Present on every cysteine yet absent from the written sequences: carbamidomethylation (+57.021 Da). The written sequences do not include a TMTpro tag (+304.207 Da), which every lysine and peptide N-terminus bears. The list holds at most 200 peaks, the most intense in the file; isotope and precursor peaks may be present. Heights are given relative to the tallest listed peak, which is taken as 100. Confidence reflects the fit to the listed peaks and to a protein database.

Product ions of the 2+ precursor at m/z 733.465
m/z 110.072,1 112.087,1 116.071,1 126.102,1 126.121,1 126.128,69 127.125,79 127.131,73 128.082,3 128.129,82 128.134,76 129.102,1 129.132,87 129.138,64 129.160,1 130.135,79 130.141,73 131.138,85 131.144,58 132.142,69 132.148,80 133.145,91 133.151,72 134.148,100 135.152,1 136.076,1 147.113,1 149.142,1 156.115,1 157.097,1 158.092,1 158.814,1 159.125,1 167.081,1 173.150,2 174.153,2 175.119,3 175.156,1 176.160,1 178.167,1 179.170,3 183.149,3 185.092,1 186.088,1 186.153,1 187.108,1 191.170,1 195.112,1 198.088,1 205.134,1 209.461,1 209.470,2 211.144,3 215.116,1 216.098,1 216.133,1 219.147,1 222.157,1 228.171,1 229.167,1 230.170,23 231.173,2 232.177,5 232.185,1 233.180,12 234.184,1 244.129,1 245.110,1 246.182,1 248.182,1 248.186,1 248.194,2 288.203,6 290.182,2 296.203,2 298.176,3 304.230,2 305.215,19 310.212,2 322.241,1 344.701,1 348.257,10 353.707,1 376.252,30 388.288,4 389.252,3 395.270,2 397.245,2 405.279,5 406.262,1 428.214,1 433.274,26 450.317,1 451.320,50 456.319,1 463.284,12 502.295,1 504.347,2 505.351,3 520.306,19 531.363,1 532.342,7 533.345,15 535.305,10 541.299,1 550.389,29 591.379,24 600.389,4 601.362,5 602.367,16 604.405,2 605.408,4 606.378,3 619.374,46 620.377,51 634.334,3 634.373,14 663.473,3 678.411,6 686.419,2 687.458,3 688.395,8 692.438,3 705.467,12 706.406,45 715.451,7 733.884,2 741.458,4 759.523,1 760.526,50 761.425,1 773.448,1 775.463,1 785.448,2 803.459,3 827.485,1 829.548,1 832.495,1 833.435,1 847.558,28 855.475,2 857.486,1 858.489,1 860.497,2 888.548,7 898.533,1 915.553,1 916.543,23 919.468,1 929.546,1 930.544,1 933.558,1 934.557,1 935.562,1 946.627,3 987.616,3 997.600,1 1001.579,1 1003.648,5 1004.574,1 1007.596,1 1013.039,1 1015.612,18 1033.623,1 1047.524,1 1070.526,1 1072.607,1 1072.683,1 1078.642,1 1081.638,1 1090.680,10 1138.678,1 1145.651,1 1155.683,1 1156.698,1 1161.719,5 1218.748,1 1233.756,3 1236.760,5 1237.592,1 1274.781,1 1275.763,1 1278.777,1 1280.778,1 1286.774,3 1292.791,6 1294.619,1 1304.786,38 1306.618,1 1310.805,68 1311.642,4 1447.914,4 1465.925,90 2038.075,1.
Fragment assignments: 451.320 [y(1) +K], 550.389 [y(2) +V], 663.473 [y(3) +I], 760.526 [y(4) +P], 847.558 [y(5) +S], 946.627 [y(6) +V], 1003.648 [y(7) +G], 1090.680 [y(8) +S], 376.252 [b(1) +A], 463.284 [b(2) +S], 520.306 [b(3) +G], 619.374 [b(4) +V], 706.406 [b(5) +S], 803.459 [b(6) +P], 916.543 [b(7) +I], 1015.612 [b(8) +V], 829.548 [y(5)-H2O], 502.295 [b(3)-H2O], 601.362 [b(4)-H2O], 688.395 [b(5)-H2O], 785.448 [b(6)-H2O], 898.533 [b(7)-H2O], 997.600 [b(8)-H2O], 348.257 [a(1)], 591.379 [a(4)], 678.411 [a(5)], 775.463 [a(6)], 888.548 [a(7)], 987.616 [a(8)], 1465.925 [p], 129.102 [internal GV-CO], 157.097 [internal GV], 167.081 [internal SP-H2O], 183.149 [internal PI-CO], 185.092 [internal SP], 187.108 [internal VS], 211.144 [internal PI], 244.129 [internal SGV], 298.176 [internal SPI], 310.212 [internal PIV], 397.245 [internal VSPI], 305.215 [cleaved tag], 126.121 [reporter ion], 126.128 [reporter ion], 127.125 [reporter ion], 127.131 [reporter ion], 128.129 [reporter ion], 128.134 [reporter ion], 129.132 [reporter ion], 129.138 [reporter ion], 130.135 [reporter ion], 130.141 [reporter ion], 131.138 [reporter ion], 131.144 [reporter ion], 132.142 [reporter ion], 132.148 [reporter ion], 133.145 [reporter ion], 133.151 [reporter ion], 134.148 [reporter ion], 135.152 [reporter ion]
Putative IDs:
- ASGVSPIVK (prob. 0.99)
PTMs: only the fixed ones
Formula: C54[13C]14H118N12[15N]4O18
Explained intensity: 79%
Cleavages seen: 8 of 8
Taxon: Python bivittatus
Precursor neutral mass: 1464.915 Da

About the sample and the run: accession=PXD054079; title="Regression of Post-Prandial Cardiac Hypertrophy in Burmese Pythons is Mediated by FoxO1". The sample under study is from Python bivittatus. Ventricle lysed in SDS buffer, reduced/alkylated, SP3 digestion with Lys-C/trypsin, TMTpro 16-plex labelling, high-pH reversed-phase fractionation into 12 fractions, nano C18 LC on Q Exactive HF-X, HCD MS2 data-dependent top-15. Conditions of this sample: material: heart ventricle tissue; mixed: pooled feeding timepoints (TMT multiplex). Digestion enzyme: trypsin. Acquisition instrument: Q Exactive HF-X. Fragment m/z values are singly charged equivalents where a charge could be assigned, and as recorded otherwise.